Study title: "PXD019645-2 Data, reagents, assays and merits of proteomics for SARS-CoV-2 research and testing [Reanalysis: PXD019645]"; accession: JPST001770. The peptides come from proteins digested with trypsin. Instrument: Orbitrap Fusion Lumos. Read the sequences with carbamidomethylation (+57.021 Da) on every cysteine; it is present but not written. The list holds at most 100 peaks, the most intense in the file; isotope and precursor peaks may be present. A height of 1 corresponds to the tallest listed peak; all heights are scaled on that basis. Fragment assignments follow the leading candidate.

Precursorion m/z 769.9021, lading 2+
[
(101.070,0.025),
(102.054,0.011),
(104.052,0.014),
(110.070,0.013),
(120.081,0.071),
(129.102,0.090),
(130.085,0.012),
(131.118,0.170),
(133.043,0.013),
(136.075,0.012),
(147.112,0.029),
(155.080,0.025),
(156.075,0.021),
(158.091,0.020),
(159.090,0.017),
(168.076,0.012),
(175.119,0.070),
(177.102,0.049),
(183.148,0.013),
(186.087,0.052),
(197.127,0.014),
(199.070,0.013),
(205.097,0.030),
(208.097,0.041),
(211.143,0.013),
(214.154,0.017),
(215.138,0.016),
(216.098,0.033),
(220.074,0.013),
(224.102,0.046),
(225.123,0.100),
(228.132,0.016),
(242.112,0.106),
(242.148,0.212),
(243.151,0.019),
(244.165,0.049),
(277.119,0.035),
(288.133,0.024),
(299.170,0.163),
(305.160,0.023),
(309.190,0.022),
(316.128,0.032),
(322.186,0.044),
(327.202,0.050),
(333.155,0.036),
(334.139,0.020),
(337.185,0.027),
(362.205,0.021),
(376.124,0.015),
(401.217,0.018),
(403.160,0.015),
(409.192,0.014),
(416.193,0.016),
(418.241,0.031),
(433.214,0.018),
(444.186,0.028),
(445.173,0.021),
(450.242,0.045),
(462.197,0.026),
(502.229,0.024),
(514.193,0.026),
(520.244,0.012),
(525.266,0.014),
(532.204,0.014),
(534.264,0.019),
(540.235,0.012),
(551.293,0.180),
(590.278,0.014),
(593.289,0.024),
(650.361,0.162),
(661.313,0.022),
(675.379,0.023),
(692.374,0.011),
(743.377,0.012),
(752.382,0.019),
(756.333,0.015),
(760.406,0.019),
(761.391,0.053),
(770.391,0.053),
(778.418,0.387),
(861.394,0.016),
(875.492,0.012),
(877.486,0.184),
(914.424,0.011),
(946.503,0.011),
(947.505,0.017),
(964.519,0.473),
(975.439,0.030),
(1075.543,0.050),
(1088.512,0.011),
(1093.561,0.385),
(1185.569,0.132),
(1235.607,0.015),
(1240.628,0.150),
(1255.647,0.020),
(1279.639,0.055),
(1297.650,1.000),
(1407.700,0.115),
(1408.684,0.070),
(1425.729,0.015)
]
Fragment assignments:
mz,ion
175.119,y(1)
322.186,y(2)
450.242,y(3)
551.293,y(4)
650.361,y(5)
778.418,y(6)
877.486,y(7)
964.519,y(8)
1093.561,y(9)
1240.628,y(10)
1297.650,y(11)
242.148,b(2)
299.170,b(3)
158.091,y(1)-NH3
305.160,y(2)-NH3
433.214,y(3)-NH3
534.264,y(4)-NH3
760.406,y(6)-H2O
946.503,y(8)-H2O
1075.543,y(9)-H2O
1279.639,y(11)-H2O
1407.700,y(12)-H2O
1408.684,y(12)-NH3
225.123,b(2)-NH3
743.377,b(7)-H2O
214.154,a(2)
177.102,internal GF-CO
186.087,internal QG
205.097,internal GF
228.132,internal VQ
277.119,internal FE
316.128,internal GFE-H2O
327.202,internal VQV
333.155,internal QGF
334.139,internal GFE
462.197,internal QGFE
101.070,imm. Q
102.054,imm. E
120.081,imm. F
243.151,b(2) isotope
Peptide matches:
  IQGFESVQVTQFR | secure
Calculated monoisotopic mass: 1537.7889 Da | Observed mass: 1537.790 Da | Order not fixed by the main ion series: I1-Q2